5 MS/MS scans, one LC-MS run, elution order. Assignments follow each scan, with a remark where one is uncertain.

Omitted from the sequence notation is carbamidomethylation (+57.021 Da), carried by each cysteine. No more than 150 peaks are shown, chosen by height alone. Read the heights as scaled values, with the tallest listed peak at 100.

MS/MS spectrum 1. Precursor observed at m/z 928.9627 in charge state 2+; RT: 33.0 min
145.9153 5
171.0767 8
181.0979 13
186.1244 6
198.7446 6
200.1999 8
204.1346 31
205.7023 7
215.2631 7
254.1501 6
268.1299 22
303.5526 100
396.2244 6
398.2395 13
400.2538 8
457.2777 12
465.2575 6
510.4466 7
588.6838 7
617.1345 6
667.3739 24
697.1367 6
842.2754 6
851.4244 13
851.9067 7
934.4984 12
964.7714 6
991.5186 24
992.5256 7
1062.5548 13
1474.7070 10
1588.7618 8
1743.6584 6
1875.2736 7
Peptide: VGPP(ox)GP(ox)SGNAGPP(ox)GPP(ox)GPVGK, probability 20%; or VGP(ox)P(ox)GPSGNAGPP(ox)GPP(ox)GPVGK, probability 15%
The site of the modification is ambiguous.
Fragment annotation for the leading candidate: y2-H2O = 186.1244, y2 = 204.1346, b3 = 254.1501, internal GPP(ox) = 268.1299, y4 = 400.2538, y5 = 457.2777, y7 = 667.3739, y10 = 934.4984, y11 = 991.5186, y11 isotope = 992.5256, y12 = 1062.5548

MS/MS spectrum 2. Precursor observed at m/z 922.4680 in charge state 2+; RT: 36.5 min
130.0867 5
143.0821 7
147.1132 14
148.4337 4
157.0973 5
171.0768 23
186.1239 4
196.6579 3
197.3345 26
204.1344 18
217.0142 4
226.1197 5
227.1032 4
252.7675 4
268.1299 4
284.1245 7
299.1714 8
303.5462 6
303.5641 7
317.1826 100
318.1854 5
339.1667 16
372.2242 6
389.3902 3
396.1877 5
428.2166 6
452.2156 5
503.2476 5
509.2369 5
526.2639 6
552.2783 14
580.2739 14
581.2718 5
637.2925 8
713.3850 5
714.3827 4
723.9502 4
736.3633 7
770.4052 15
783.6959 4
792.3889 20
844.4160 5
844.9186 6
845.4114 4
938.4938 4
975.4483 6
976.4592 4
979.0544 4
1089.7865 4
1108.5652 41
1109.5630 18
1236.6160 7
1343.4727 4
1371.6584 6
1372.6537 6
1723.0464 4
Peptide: VGP(ox)P(ox)GPAGAP(ox)GPAGPLGEP(ox)GK, probability 35%; or VGPP(ox)GP(ox)AGAP(ox)GPAGPLGEP(ox)GK, probability 35%
The site of the modification is ambiguous.
Fragment annotation for the leading candidate: y1-NH3 = 130.0867, internal GP(ox)-CO = 143.0821, y1 = 147.1132, b2 = 157.0973, internal GP(ox) = 171.0768, y2-H2O = 186.1239, y2 = 204.1344, internal GPA = 226.1197, internal P(ox)P(ox) = 227.1032, internal P(ox)GP = 268.1299, internal GP(ox)P(ox) = 284.1245, y3-H2O = 299.1714, y3 = 317.1826, y3 isotope = 318.1854, internal P(ox)GPA = 339.1667, internal P(ox)GPAG = 396.1877, y4-H2O = 428.2166, internal P(ox)P(ox)GPA = 452.2156, y5 = 503.2476, internal P(ox)P(ox)GPAG = 509.2369, y7 = 713.3850, y7 isotope = 714.3827, b9 = 736.3633, y8 = 770.4052, y19^2 = 844.4160, y19^2 isotope = 844.9186, y10 = 938.4938, y12 = 1108.5652, y12 isotope = 1109.5630, y14 = 1236.6160

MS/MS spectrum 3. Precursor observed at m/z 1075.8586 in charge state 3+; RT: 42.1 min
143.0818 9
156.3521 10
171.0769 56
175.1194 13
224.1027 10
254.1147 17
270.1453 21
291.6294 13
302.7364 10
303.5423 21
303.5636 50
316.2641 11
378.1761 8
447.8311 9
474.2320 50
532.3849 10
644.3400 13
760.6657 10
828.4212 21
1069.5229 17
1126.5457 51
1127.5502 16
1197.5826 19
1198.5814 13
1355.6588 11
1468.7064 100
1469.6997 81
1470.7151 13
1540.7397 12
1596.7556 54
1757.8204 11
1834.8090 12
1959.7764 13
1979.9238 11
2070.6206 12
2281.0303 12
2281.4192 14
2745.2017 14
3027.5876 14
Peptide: GPSGPPGPDGNKGEP(ox)GVLGAP(ox)GTAGPSGPSGLP(ox)GER, probability 20%; or GPSGPP(ox)GPDGNKGEPGVLGAP(ox)GTAGPSGPSGLP(ox)GER, probability 15%
The site of the modification is ambiguous.
Fragment annotation for the leading candidate: internal P(ox)G-CO = 143.0818, internal P(ox)G = 171.0769, y1 = 175.1194, b3-H2O = 224.1027, internal P(ox)GV = 270.1453, b5-H2O = 378.1761, y4 = 474.2320, y6 = 644.3400, y8 = 828.4212, y11 = 1069.5229, y12 = 1126.5457, y12 isotope = 1127.5502, y13 = 1197.5826, y13 isotope = 1198.5814, y15 = 1355.6588, y16 = 1468.7064, y16 isotope = 1469.6997, y16 2nd isotope = 1470.7151, y18 = 1596.7556, b20 = 1757.8204

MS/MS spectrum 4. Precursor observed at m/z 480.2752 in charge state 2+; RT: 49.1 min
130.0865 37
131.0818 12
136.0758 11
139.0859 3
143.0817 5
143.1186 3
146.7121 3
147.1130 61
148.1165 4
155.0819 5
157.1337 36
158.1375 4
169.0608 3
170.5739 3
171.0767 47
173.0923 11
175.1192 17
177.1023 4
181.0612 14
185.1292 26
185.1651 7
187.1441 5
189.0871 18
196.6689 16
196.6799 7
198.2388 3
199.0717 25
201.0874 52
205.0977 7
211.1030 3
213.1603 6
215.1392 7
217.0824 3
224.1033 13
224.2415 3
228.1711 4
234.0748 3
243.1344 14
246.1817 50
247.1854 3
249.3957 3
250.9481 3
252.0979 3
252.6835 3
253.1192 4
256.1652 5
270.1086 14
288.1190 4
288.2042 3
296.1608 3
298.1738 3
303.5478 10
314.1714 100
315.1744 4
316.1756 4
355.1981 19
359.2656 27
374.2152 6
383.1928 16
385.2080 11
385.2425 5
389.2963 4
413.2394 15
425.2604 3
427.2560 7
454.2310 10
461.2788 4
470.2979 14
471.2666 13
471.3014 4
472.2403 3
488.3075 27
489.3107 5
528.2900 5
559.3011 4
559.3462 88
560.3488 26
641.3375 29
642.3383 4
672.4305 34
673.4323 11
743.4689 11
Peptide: Q(deam)SALAELVK, probability 99%
Precursor mass error: +2.4 ppm | Explained intensity: 73% | Taxon: Equus caballus | Stretches of unproven order: Q1-S2
Fragment annotation: y1-NH3 = 130.0865, y1 = 147.1130, y1 isotope = 148.1165, internal AL-CO = 157.1337, internal AL-CO isotope = 158.1375, internal AE-CO = 173.0923, internal AL = 185.1292, internal LV-CO = 185.1651, a2 = 189.0871, b2-H2O = 199.0717, internal AE = 201.0874, internal LV = 213.1603, internal EL-CO = 215.1392, b2 = 217.0824, y2-H2O = 228.1711, internal EL = 243.1344, y2 = 246.1817, y2 isotope = 247.1854, internal ALA = 256.1652, b3-H2O = 270.1086, b3 = 288.1190, internal LAE-H2O = 296.1608, internal LAE = 314.1714, internal LAE isotope = 315.1744, y3 = 359.2656, b4-H2O = 383.1928, internal ALAE = 385.2080, internal AELV = 413.2394, internal LAEL = 427.2560, b5-H2O = 454.2310, y4-H2O = 470.2979, parent-H2O^2 = 471.2666, y4-H2O isotope = 471.3014, b5 = 472.2403, y4 = 488.3075, y4 isotope = 489.3107, y5 = 559.3462, y5 isotope = 560.3488, y6 = 672.4305, y6 isotope = 673.4323, y7 = 743.4689

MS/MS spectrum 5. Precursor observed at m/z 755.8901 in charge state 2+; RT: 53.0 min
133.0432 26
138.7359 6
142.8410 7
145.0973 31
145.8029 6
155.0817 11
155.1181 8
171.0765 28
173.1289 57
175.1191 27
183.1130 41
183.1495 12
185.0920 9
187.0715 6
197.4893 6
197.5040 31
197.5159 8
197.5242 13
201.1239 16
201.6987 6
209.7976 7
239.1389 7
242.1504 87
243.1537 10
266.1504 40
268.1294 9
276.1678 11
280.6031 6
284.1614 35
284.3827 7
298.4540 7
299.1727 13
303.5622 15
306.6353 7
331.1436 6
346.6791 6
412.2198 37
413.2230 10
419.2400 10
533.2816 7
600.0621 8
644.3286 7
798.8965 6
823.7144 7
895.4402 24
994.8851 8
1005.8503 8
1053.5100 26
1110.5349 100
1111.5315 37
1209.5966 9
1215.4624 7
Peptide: VTTVGGTSFQNPFR, probability 99%
Precursor mass error: +5.3 ppm | Explained intensity: 41% | Taxon: Equus caballus | Stretches of unproven order: V1-T2, G6-T7, S8-Q10, P12-F13
Fragment annotation: a2 = 173.1289, y1 = 175.1191, b2-H2O = 183.1130, b2 = 201.1239, b3-H2O = 284.1614, y3 = 419.2400, y4 = 533.2816, y7 = 895.4402, y9 = 1053.5100, y10 = 1110.5349, y10 isotope = 1111.5315, y11 = 1209.5966

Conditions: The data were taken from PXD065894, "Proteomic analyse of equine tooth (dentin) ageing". Origin (species): Equus caballus. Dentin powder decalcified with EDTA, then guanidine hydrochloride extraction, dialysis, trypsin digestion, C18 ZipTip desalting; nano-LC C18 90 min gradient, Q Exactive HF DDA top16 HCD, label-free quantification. Proteins were cut into peptides with trypsin. Note that the instrument was Q Exactive HF.